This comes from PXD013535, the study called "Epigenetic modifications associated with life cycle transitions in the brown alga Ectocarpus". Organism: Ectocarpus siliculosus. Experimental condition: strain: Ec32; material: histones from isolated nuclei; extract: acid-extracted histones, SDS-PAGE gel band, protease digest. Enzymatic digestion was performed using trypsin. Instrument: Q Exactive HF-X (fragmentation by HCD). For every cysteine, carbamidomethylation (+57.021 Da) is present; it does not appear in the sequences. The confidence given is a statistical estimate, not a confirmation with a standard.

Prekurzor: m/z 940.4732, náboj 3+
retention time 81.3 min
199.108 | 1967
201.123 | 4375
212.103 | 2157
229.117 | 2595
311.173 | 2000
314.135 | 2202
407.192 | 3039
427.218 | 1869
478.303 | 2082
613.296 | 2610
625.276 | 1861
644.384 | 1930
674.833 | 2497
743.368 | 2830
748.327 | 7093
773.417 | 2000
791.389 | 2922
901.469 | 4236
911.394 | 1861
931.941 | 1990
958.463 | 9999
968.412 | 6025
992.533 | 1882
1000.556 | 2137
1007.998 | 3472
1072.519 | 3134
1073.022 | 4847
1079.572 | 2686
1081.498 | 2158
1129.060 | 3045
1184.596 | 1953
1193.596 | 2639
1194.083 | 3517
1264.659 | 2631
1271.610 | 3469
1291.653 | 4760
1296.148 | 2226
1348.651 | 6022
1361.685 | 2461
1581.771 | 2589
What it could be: {"EVADFLGTVHHSYVYTVQEGLDAIR": "90%"}
Mods: none
Molecular formula: C127H191N33O40
Calculated mass: 2818.3926 Da
Intensity explained: 21%
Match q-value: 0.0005
Residues whose order the peaks leave open: E1-V2, A3-L6, G7-V14, Y15-T16, G20-R25
Peak annotations: 201.12 -> a2; 229.12 -> b2; 644.38 -> y6; 773.42 -> y7; 901.47 -> y8; 1000.56 -> y9; 1073.02 -> y19 2+; 1264.66 -> y11; 1296.15 -> y23 2+
Further peaks fit a co-eluting peptide: ATGVVGEEPYGPDDWYLGYPDCAGTK [z=3] - 748.33 -> y7; 911.39 -> y8; 968.41 -> y9; 1081.50 -> y10